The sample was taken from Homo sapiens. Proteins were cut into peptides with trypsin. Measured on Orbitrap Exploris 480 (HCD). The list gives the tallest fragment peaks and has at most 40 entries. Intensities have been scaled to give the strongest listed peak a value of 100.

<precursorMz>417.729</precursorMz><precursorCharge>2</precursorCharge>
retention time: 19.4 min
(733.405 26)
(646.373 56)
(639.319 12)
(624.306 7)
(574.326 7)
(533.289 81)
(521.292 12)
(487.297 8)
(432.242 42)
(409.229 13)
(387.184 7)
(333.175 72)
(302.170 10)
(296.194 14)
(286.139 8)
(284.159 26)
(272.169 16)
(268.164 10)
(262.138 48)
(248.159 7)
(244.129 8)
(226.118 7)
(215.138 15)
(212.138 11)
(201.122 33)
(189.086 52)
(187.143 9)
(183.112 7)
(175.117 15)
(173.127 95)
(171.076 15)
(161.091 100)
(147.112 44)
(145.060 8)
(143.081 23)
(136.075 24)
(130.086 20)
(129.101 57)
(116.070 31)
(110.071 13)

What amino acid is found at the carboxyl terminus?
Lysine, written K.

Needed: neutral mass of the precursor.
833.443 Da, found by subtracting 1.00728 from the m/z and multiplying the difference by 2.

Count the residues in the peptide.
Residues: 8.

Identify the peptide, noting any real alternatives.
TSLTVADK - 99%

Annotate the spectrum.
a(2)	161.091
int SL-CO	173.127
y(5)	533.289
y(3)	333.175
y(1)-H2O	129.101
y(6)	646.373
b(2)	189.086
y(2)	262.138
y(1)	147.112
y(4)	432.242
int SL	201.122
y(7)	733.405
b(3)-H2O	284.159
y(1)-NH3	130.086
int LT	215.138
b(2)-H2O	171.076
b(3)	302.170
int LT-CO	187.143
int VAD	286.139
y(2)-H2O	244.129
int TVAD	387.184
int SL-H2O	183.112

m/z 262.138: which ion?
m/z 262.138 = y(2); the last 2 residues (DK), charge 1+.

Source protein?
Kinesin-like protein KIF11 (KIF11, P52732), residues 660 to 667.

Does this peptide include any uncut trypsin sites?
Zero missed sites.